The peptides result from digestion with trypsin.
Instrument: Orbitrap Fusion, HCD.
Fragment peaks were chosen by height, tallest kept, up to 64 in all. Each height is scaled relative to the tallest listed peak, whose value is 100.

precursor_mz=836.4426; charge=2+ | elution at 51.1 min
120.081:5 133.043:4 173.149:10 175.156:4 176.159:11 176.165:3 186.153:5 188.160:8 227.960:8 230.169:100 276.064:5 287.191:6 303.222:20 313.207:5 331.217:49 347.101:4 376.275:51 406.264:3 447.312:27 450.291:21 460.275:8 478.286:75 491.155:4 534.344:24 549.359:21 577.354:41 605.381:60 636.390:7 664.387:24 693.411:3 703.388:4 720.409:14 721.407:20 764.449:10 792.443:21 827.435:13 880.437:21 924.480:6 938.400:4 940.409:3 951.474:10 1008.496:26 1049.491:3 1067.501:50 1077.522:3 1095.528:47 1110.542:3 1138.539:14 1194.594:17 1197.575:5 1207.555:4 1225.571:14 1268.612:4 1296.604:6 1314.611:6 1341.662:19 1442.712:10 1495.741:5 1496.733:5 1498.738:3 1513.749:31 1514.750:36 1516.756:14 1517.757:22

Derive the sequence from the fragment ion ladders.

Given a precursor m/z of 836.4426 and a charge of 2+, the neutral mass equals 1670.871 Da.

y series | from C-terminus | start H2O + H+ (19.018):
y1 376.275: +357.257 = K(+229.16)
y2 447.312: +71.037 = A
y3 534.344: +87.032 = S
y4 605.381: +71.037 = A
y5 720.409: +115.028 = D
y6 880.437: +160.028 = C(+57.02)
y7 951.474: +71.037 = A
y8 1008.496: +57.022 = G
y9 1095.528: +87.032 = S
y10 1194.594: +99.066 = V
y11 1341.662: +147.068 = F
Between the last y ion and the whole peptide (MH+): 330.22 = T with the terminal +229.16

Beginning at a proton (1.007), read the b ions from the N-terminus:
b1 331.217: +330.210 = T with the terminal +229.16
b2 478.286: +147.069 = F
b3 577.354: +99.068 = V
b4 664.387: +87.033 = S
b5 721.407: +57.020 = G
b6 792.443: +71.036 = A
b8 1067.501: +275.058 = a gap, perhaps C(+57.02) + D
b9 1138.539: +71.038 = A
b10 1225.571: +87.032 = S
b11 1296.604: +71.033 = A
Remaining mass between the last b ion and MH+ - H2O: 357.26 = K(+229.16)

The peptide that matches is [+229.1629]-TFVSGAC[+57.0215]DASAK[+229.1629], with a calculated mass of 1670.870 Da.

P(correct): 99%
Annotation: 120.081 imm F | 133.043 imm C(cam) | 230.169 whole tag | 276.064 int. C[+57.0215]D | 303.222 a1 | 331.217 b1 | 347.101 int. AC[+57.0215]D | 376.275 y1 | 447.312 y2 | 450.291 a2 | 460.275 b2-H2O | 478.286 b2 | 534.344 y3 | 549.359 a3 | 577.354 b3 | 605.381 y4 | 636.390 a4 | 664.387 b4 | 693.411 a5 | 720.409 y5 | 721.407 b5 | 764.449 a6 | 792.443 b6 | 827.435 precursor-H2O^2 | 880.437 y6 | 951.474 y7 | 1008.496 y8 | 1049.491 b8-H2O | 1067.501 b8 | 1077.522 y9-H2O | 1095.528 y9 | 1110.542 a9 | 1138.539 b9 | 1194.594 y10 | 1197.575 a10 | 1207.555 b10-H2O | 1225.571 b10 | 1268.612 a11 | 1296.604 b11 | 1341.662 y11